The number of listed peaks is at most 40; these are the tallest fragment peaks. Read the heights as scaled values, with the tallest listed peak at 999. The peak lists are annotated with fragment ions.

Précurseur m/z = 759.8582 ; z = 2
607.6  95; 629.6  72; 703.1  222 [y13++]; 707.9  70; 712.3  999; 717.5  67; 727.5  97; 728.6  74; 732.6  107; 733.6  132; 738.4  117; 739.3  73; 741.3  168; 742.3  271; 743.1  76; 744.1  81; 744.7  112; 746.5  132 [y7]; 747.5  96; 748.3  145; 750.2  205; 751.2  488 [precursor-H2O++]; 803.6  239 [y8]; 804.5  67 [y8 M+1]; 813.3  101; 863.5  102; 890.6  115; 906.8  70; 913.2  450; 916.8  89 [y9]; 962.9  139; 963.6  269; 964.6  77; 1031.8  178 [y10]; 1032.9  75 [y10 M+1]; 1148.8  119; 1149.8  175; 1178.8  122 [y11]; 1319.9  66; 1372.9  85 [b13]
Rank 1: NPEFDLGGQEGEVK
Reliability: 0.99
Modifications: none; Chemical formula: C65H99N17O25; Error: +1.3 ppm; Matched intensity: 26%; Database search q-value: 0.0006

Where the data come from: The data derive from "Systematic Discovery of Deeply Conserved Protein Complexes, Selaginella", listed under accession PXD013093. The sample was sourced from Selaginella moellendorffii. Proteins were digested with trypsin. For these measurements the instrument was Orbitrap Fusion Lumos. Fragment m/z values are accurate only to about 0.5.